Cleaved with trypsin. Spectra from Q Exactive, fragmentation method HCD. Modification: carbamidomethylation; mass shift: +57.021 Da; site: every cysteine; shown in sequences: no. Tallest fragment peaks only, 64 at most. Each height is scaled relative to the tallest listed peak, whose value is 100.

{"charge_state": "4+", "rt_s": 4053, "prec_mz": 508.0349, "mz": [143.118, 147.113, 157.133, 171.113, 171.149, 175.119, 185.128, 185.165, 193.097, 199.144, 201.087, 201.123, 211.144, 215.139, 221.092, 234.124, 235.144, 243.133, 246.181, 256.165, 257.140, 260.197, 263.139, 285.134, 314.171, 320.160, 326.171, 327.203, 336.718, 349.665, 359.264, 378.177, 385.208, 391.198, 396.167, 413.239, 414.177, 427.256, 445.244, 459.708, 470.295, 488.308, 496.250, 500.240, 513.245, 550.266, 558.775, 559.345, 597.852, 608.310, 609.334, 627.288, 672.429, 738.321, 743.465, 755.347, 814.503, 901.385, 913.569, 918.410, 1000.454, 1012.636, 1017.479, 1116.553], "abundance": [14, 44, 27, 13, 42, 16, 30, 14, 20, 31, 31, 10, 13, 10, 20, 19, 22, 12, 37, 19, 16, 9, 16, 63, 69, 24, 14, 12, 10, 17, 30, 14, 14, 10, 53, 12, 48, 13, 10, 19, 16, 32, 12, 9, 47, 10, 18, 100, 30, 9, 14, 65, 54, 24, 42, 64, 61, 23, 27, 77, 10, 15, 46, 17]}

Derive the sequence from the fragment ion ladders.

With a charge of 4+, the precursor at m/z 508.0349 amounts to 2028.110 Da as a neutral molecule.

y ladder, starting at 19.018 for water plus a proton, read from the C-terminus:
y1 147.113: +128.095 = K
y2 246.181: +99.068 = V
y3 359.264: +113.083 = L/I
y4 488.308: +129.044 = E
y5 559.345: +71.037 = A
y6 672.429: +113.084 = L/I
y7 743.465: +71.036 = A
y8 814.503: +71.038 = A
y9 913.569: +99.066 = V
y10 1012.636: +99.067 = V
From the last y ion to the whole peptide (MH+): 1016.48 = a gap that this step does not resolve

Beginning at a proton (1.007), read the b ions from the N-terminus:
b2 285.134: +284.127 = a mass that would fit F + H
b3 414.177: +129.043 = E
b4 513.245: +99.068 = V
b5 627.288: +114.043 = N
b? 755.347: +128.059 = a mass that would fit Q, or A + G
b? 918.410: +163.063 = Y
b? 1017.479: +99.069 = V
b? 1116.553: +99.074 = V

Result: [gap 284.127]EVN[gap 128.059]YVVVAALAELVK, incomplete where a mass is shown. Leu and Ile weigh the same, so both are written L.

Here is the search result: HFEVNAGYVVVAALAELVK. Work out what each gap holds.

284.127 Da is HF, whose residues add up to 284.127.
128.059 Da is AG, whose residues add up to 128.059.
Calculated mass 2028.104 Da; observed 2028.110 Da.

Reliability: confident
Identified fragments:
143.12	int VA-CO
147.11	y1
157.13	int AL-CO
171.11	int VA
171.15	int VV-CO
185.13	int AL
193.10	int GY-CO
199.14	int VV
201.09	int AE
215.14	int EL-CO
221.09	int GY
235.14	int YV-CO
243.13	int EL
246.18	y2
256.17	int AAL
257.14	a2
263.14	int YV
285.13	b2
314.17	int LAE
320.16	int GYV
327.20	int AALA
336.72	y6 2+
349.67	b6 2+
359.26	y3
378.18	b7 2+
385.21	int ALAE
391.20	int AGYV
396.17	b3-H2O
413.24	int AELV
414.18	b3
427.26	int LAEL
459.71	b8 2+
470.30	y4-H2O
488.31	y4
500.24	b9-H2O 2+
513.25	b4
550.27	b10-NH3 2+
558.78	b10 2+
559.35	y5
608.31	b11 2+
627.29	b5
672.43	y6
738.32	b7-NH3
743.47	y7
755.35	b7
814.50	y8
901.39	b8-NH3
913.57	y9
918.41	b8
1000.45	b9-NH3
1012.64	y10
1017.48	b9
1116.55	b10